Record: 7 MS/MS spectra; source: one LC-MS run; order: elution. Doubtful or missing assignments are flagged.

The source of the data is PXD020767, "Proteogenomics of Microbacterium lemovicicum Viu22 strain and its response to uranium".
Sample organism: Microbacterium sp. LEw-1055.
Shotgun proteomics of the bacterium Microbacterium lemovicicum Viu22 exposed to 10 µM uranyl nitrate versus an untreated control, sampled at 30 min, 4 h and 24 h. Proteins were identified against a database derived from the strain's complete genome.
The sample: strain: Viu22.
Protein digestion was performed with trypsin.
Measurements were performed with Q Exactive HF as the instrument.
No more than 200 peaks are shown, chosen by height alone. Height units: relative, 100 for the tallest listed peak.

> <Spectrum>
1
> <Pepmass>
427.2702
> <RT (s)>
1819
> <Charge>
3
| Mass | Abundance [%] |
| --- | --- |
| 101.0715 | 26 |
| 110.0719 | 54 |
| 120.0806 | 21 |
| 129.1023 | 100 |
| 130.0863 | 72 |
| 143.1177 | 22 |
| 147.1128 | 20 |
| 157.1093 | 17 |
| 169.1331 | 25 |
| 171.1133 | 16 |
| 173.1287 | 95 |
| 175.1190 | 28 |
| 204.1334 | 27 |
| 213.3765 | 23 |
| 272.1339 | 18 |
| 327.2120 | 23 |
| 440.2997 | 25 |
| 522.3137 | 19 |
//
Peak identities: 147.1128 is y1 +K | 204.1334 is y2 +G | 327.2120 is b3 +RVA | 440.2997 is b4 +I | 129.1023 is y1-H2O | 130.0863 is y1-NH3 | 120.0806 is b2-NH3(2+)
What it could be:
* RVAILGRPNVGK: 90%
Theoretical neutral mass: 1278.7884 Da
Precursor error: +0.3 ppm
Measured neutral mass: 1278.789 Da

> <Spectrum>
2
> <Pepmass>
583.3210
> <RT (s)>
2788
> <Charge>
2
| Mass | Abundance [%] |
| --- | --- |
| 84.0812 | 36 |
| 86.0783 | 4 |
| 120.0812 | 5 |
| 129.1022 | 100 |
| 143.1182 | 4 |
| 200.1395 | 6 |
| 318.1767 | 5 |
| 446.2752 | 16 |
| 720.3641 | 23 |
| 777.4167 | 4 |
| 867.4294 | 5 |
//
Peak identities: 318.1767 is y3 +NGK | 720.3641 is y7 | 867.4294 is y8 +F | 446.2752 is b4 | 777.4167 is b7 +PFS | 129.1022 is y1-H2O | 143.1182 is a2 | 84.0812 is Imm-K-NH3 | 120.0812 is Imm-F
What it could be:
* VAKFPFSANGK: 90%
Theoretical neutral mass: 1164.6291 Da
Precursor error: -1.5 ppm
Measured neutral mass: 1164.627 Da

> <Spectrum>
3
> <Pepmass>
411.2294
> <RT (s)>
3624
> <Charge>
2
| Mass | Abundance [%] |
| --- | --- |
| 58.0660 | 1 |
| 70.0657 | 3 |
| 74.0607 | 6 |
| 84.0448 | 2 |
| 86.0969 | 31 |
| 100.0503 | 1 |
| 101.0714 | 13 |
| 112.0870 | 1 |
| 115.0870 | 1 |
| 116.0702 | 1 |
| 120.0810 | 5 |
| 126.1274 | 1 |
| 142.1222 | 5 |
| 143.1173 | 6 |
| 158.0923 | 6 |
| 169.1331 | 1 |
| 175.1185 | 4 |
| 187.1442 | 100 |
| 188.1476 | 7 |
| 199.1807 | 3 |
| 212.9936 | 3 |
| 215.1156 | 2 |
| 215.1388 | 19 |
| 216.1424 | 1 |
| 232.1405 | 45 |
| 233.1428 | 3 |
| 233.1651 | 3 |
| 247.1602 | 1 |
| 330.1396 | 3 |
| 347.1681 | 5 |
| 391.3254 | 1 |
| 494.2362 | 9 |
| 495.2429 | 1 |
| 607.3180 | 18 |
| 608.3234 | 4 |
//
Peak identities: 175.1185 is y1 +R | 232.1405 is y2 +G | 347.1681 is y3 +D | 494.2362 is y4 +F | 607.3180 is y5 +L | 215.1388 is b2 +TL | 158.0923 is y1-NH3 | 215.1156 is y2-NH3 | 330.1396 is y3-NH3 | 74.0607 is a1 | 187.1442 is a2 | 86.0969 is Imm-L/I | 112.0870 is Imm-R-NH3 | 120.0810 is Imm-F | 188.1476 is a2+i | 216.1424 is b2+i | 233.1428 is y2+i | 495.2429 is y4+i | 608.3234 is y5+i
What it could be:
* TLLFDGR: 50%
* TILFDGR: 50%
Measured neutral mass: 820.444 Da

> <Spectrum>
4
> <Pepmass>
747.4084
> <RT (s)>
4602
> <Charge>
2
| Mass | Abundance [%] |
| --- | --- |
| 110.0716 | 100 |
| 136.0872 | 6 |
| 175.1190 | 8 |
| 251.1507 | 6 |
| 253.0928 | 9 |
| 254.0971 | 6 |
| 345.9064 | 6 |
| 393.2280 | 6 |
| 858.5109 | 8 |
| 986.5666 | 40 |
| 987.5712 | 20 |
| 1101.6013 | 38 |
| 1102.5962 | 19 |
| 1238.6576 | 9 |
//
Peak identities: 175.1190 is y1 +R | 858.5109 is y8 | 986.5666 is y10 +GA | 1101.6013 is y11 +D | 1238.6576 is y12 +H | 393.2280 is b4 | 251.1507 is int LH | 253.0928 is int HD | 110.0716 is Imm-H | 987.5712 is y10+i | 1102.5962 is y11+i
What it could be:
* AALHDGAGALLESLR: 90%
Theoretical neutral mass: 1492.7998 Da
Precursor error: +1.6 ppm
Measured neutral mass: 1492.802 Da

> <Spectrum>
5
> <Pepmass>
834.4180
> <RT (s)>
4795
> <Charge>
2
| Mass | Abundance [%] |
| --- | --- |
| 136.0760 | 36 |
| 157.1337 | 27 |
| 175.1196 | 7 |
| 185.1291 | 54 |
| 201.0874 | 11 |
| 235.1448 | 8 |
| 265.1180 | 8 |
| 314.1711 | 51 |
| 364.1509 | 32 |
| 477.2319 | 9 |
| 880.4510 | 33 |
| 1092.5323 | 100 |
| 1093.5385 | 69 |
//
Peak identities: 175.1196 is y1 +R | 880.4510 is y7 | 1092.5323 is y9 +PD | 185.1291 is b2 +IA | 314.1711 is b3 +E | 477.2319 is b4 +Y | 157.1337 is a2 | 201.0874 is int AE | 364.1509 is int AEY | 136.0760 is Imm-Y | 1093.5385 is y9+i
What it could be:
* IAEYVPDQSFTLER: 90%
Theoretical neutral mass: 1666.8203 Da
Precursor error: +0.7 ppm
Measured neutral mass: 1666.821 Da

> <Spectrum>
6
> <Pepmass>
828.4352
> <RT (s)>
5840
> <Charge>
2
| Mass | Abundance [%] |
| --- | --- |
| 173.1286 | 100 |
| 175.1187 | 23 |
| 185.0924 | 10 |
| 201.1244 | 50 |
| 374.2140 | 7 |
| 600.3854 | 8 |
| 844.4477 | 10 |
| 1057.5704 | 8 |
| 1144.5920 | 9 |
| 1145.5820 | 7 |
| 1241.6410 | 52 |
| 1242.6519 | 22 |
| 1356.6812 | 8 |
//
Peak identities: 175.1187 is y1 +R | 374.2140 is y3 +AQ | 600.3854 is y5 +LL | 844.4477 is y7 +ED | 1057.5704 is y10 +GGV | 1144.5920 is y11 +S | 1241.6410 is y12 +P | 1356.6812 is y13 +D | 201.1244 is b2 +SL | 173.1286 is a2 | 185.0924 is int PS | 1242.6519 is y12+i
What it could be:
* SLVDPSGGVEDLLAQR: 99%
Theoretical neutral mass: 1654.8526 Da
Precursor error: +2.0 ppm
Measured neutral mass: 1654.856 Da

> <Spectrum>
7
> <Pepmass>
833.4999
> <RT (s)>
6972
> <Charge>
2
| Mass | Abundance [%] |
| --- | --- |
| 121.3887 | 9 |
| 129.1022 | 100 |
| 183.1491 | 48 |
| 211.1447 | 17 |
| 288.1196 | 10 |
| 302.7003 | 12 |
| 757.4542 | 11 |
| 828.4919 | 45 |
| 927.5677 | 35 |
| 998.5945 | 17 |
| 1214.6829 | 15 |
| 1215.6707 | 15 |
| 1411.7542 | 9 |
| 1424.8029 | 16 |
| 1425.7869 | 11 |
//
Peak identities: 757.4542 is y7 | 828.4919 is y8 +A | 927.5677 is y9 +V | 998.5945 is y10 +A | 1214.6829 is y12 +SE | 1424.8029 is y14 +PL | 288.1196 is int SEA
What it could be:
* LKPLSEAVAAVEAIVR: 90%
Theoretical neutral mass: 1664.9825 Da
Precursor error: +1.6 ppm
Measured neutral mass: 1664.985 Da